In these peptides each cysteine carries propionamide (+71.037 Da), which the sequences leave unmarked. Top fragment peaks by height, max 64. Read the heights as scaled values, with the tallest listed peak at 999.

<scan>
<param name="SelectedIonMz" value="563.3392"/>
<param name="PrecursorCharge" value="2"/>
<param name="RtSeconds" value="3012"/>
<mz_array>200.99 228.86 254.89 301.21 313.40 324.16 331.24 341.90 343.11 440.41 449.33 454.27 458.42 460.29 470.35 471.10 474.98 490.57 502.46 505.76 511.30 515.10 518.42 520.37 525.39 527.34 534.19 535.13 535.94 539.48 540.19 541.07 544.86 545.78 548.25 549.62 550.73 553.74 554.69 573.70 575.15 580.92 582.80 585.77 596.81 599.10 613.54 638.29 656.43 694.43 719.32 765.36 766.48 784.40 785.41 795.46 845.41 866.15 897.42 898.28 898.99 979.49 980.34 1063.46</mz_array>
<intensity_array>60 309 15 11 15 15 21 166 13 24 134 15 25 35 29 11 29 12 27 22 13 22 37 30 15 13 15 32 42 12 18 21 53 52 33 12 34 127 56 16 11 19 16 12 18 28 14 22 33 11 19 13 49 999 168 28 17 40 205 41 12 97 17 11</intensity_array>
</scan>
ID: PMIPVKEAIK 99%
Mods: none
Elemental formula: C52H92N12O13S
Calculated mass: 1124.6628 Da
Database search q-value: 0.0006
Taxon: Desulfovibrio falkowii
Observed mass: 1124.664 Da
Residues the ladder does not order: P1-M2, P4-K6
Fragment assignments: y3 331.24; y4 460.29; y7 784.40; y8 897.42; y8 2+ 449.33; b2 228.86; b3 341.90; b7 795.46; b8 866.15; b9 979.49; y7-H2O 766.48; a2 200.99; a6 638.29; y7 isotope 785.41; y8 isotope 898.28; b9 isotope 980.34

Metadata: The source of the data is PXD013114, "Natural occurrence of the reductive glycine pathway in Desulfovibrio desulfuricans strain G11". The sample was obtained from Desulfovibrio falkowii. Sample conditions: strain: G11 (DSM 7057); material: cells; medium: heterotrophic (acetate/H2/CO2/sulphate); time: late exponential phase. Proteolysis was carried out with trypsin. Mass spectrometer: LTQ Orbitrap. Fragmentation method: CID. The fragment scans are low resolution (about ±0.5 m/z).